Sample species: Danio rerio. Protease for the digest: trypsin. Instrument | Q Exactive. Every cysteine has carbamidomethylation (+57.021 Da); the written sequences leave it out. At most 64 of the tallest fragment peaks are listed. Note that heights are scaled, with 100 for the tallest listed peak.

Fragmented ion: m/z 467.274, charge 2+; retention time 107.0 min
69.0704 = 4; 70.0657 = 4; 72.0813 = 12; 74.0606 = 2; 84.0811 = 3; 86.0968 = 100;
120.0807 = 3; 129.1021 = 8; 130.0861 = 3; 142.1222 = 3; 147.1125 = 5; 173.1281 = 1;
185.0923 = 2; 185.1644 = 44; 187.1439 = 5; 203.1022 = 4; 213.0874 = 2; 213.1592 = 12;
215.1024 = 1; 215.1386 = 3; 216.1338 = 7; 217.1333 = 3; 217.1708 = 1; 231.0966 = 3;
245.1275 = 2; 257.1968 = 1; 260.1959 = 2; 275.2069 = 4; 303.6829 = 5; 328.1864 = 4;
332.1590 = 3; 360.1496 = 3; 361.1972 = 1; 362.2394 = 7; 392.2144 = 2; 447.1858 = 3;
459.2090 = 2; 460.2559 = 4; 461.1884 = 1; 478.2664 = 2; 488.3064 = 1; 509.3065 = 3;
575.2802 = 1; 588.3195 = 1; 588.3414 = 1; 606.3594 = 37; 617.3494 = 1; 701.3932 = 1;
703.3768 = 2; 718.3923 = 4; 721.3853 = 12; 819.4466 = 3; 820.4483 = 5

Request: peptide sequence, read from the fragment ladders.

The precursor is at m/z 467.274, its charge is 2+, and its neutral mass is 932.533 Da.

Reading the y ions from the C-terminus, with water plus a proton (19.018) as the start:
y1 147.1125: +128.0947 = K
y2 275.2069: +128.0944 = K
y3 362.2394: +87.0325 = S
y4 509.3065: +147.0671 = F
y5 606.3594: +97.0529 = P
y6 721.3853: +115.0259 = D
y7 820.4483: +99.0630 = V
From the last y ion to the whole peptide (MH+): 113.09 = L/I

Reading the b ions from the N-terminus, with a proton (1.007) as the start:
b2 213.1592: +212.1519 = possibly L/I + V
b3 328.1864: +115.0272 = D

Match: IVDPFSKK, calculated mass 932.533 Da. The masses do not tell L from I, so that choice is not read from the ladders.

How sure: high
Fragment annotation: imm(P) at 70.0657 | imm(V) at 72.0813 | imm(K-17) at 84.0811 | imm(L/I) at 86.0968 | imm(F) at 120.0807 | y1-18 at 129.1021 | y1-17 at 130.0861 | y1 at 147.1125 | DP-28 internal at 185.0923 | a2 at 185.1644 | DP internal at 213.0874 | b2 at 213.1592 | VD internal at 215.1024 | SK internal at 216.1338 | PF-28 internal at 217.1333 | PF internal at 245.1275 | y2-18 at 257.1968 | y2 at 275.2069 | y5^2 at 303.6829 | b3 at 328.1864 | PFS internal at 332.1590 | y6^2 at 361.1972 | y3 at 362.2394 | DPFS internal at 447.1858 | PFSK internal at 460.2559 | y4 at 509.3065 | y5 at 606.3594 | y6-18 at 703.3768 | y6 at 721.3853 | y7 at 820.4483
Likely co-fragmented peptide: ITTEEVIK, 2+, precursor 466.77. Ions: b2 at 215.1386 | y2 at 260.1959 | y4 at 488.3064 | y5 at 617.3494 | y6 at 718.3923 | y7 at 819.4466